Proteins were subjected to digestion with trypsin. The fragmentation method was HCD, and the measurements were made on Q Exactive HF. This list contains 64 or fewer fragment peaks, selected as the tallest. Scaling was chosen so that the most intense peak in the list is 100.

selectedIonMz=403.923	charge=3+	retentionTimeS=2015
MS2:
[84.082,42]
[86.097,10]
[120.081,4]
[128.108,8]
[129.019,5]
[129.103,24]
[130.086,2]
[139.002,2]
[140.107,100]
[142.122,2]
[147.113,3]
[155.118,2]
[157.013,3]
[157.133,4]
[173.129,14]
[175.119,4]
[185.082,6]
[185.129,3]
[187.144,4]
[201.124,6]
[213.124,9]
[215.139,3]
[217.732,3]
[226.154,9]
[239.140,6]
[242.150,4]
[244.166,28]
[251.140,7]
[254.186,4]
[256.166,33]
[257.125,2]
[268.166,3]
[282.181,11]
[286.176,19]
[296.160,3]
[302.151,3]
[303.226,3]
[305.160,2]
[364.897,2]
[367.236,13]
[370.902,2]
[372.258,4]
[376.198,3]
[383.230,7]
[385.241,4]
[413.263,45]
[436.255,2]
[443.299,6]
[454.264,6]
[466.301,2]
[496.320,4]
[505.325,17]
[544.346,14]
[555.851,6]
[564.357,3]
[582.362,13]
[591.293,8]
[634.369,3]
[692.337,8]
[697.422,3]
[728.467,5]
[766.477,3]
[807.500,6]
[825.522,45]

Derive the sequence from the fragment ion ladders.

The precursor at m/z 403.923, charge 3+, has a neutral mass of 1208.747 Da.

y ions, from the C-terminus, starting at water plus a proton (19.018):
y1 147.113: +128.095 = K
y2 244.166: +97.053 = P
y3 372.258: +128.092 = K
y4 443.299: +71.041 = A
y5 544.346: +101.047 = T
y 728.467: +184.121 = possibly A + L/I (order not shown)
y 825.522: +97.055 = P
Remaining mass between the last y ion and MH+: 384.23 = a gap of unknown composition

b series, N-terminal end first, starting from the mass of a proton (1.007):
b2 201.124: +200.117 = possibly L/I + S, or T + V (order not shown)
b 385.241: +184.117 = possibly A + L/I (order not shown)

From these steps alone: [200.117 Da][184.117 Da]P[184.121 Da]TAKPK.

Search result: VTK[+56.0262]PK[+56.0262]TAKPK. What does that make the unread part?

The gap of 200.117 is VT, calculated 200.116.
The gap of 184.117 is K[+56.0262], calculated 184.121.
The gap of 184.121 is K[+56.0262], calculated 184.121.
The peptide's calculated mass is 1208.749 Da.

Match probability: 90%
Interpreted peaks:
| m/z | ion |
|---|---|
| 84.082 | imm. K-17 |
| 129.103 | y(1)-18 |
| 130.086 | y(1)-17 |
| 147.113 | y(1) |
| 173.129 | a(2) |
| 201.124 | b(2) |
| 226.154 | y(2)-18 |
| 244.166 | y(2) |
| 367.236 | b(3)-18 |
| 370.902 | y(9)(3+) |
| 372.258 | y(3) |
| 383.230 | internal TK[+56.0262]P |
| 385.241 | b(3) |
| 413.263 | y(7)(2+) |
| 443.299 | y(4) |
| 454.264 | internal PK[+56.0262]TA |
| 466.301 | internal K[+56.0262]PK[+56.0262] |
| 496.320 | y(8)-18(2+) |
| 505.325 | y(8)(2+) |
| 544.346 | y(5) |
| 555.851 | y(9)(2+) |
| 582.362 | internal PK[+56.0262]TAK |
| 728.467 | y(6) |
| 825.522 | y(7) |